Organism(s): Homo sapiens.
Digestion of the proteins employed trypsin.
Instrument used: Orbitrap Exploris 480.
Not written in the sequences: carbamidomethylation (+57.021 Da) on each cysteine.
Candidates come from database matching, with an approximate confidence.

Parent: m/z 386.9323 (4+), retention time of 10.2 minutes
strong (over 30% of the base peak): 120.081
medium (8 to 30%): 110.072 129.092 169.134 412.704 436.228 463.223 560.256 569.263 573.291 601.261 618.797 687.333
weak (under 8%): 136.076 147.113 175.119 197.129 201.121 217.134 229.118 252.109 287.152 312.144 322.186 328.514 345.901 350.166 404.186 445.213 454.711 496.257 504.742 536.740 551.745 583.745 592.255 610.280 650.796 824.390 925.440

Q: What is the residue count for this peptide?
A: 12 residues long.

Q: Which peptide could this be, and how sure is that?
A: FPVEM(+15.99)THNHNFR
Chance of being right: 99%

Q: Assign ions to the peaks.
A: imm H 110.072, imm F 120.081, internal PV-28 169.134, y1 175.119, internal PV 197.129, internal VE-28 201.121, a2 217.134, internal VE 229.118, internal HN 252.109, y4(2+) 287.152, y2 322.186, y11(4+) 350.166, y6-17(2+) 404.186, y3 436.228, y7-17(2+) 454.711, y7(2+) 463.223, y8-64(2+) 504.742, y8(2+) 536.740, y9-64(2+) 569.263, y4 573.291, y9-18(2+) 592.255, y9(2+) 601.261, y10-64(2+) 618.797, y10(2+) 650.796, y5 687.333, y6 824.390, y7 925.440